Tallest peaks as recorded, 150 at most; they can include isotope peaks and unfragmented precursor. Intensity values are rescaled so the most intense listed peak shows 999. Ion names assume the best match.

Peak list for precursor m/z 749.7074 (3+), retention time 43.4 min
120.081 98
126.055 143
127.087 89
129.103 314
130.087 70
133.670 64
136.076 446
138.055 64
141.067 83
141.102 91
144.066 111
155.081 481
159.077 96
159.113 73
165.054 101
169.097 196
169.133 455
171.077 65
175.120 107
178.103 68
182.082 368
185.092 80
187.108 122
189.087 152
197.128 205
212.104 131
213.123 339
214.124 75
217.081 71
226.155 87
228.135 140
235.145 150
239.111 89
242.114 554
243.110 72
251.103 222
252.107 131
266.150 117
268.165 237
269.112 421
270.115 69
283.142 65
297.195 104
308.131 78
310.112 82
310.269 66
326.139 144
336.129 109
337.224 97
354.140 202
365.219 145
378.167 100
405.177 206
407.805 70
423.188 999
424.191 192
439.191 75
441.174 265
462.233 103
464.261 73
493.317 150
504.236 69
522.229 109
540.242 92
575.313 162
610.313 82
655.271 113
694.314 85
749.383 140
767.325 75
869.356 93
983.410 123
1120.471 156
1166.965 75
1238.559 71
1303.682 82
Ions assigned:
mz,ion
182.082,y1+
269.112,y2+
326.139,y3+
423.188,y4+
217.081,b2+
354.140,b3+
441.174,b4+
540.242,b5+
655.271,b6+
869.356,b8+
983.410,b9+
1120.471,b10+
251.103,y2-H2O+
308.131,y3-H2O+
405.177,y4-H2O+
336.129,b3-H2O+
522.229,b5-H2O+
189.087,a2+
242.114,internal PGS
266.150,internal PAP
268.165,internal APV
297.195,internal KPA
365.219,internal PAPV
439.191,internal HSVD
464.261,internal NHIV
136.076,immonium Y
270.115,y2+ 13C
424.191,y4+ 13C
Plausible peptides:
1) DTHSVDVDNHIVKPAPVPGSY (0.99)
Modifications: none
Chemical formula: C99H151N27O33
Theoretical neutral mass: 2246.0968 Da
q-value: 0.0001

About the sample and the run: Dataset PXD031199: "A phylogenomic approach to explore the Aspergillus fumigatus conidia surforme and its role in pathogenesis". Experimental condition: material: conidial surface peptides (trypsin shaving); medium: potato dextrose agar. Protease used: trypsin. The mass spectrometer used for acquisition was Q Exactive HF.